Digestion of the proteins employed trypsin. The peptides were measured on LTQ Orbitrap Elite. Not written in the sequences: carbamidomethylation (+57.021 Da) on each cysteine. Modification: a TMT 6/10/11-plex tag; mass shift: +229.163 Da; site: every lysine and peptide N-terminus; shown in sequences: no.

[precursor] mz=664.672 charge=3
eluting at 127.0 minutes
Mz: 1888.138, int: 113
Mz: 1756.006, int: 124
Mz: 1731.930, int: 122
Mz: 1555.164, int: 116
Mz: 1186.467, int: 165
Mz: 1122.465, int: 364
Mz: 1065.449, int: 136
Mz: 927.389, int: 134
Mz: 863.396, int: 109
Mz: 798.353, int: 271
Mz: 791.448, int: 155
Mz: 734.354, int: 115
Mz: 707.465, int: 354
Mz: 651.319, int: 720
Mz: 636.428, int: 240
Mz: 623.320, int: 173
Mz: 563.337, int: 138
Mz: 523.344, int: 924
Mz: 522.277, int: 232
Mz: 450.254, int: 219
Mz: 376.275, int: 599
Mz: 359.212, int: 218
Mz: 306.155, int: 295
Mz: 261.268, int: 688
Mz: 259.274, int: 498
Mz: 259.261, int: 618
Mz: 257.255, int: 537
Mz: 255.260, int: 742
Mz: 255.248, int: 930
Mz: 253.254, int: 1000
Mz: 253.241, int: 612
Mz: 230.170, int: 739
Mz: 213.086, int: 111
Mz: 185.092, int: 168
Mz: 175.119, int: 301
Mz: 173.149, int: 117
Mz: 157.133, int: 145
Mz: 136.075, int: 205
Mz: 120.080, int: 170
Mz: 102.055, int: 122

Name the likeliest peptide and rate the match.
#1 EYEM[Oxidation]ESDGVALFK, 99%

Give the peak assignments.
376.275,y1
523.344,y2
636.428,y3
707.465,y4
359.212,b1
522.277,b2
651.319,b3
798.353,b4
927.389,b5
1186.467,b8
734.354,b4-CH4SO
863.396,b5-CH4SO
1065.449,b7-CH4SO
623.320,a3
102.055,imm E
120.080,imm F
136.075,imm Y
230.170,cleaved tag

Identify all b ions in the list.
b1, b2, b3, b4, b5 and b8.

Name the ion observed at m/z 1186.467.
m/z 1186.467 is identified as b8, representing the first 8 residues (EYEMESDG), charge 1+.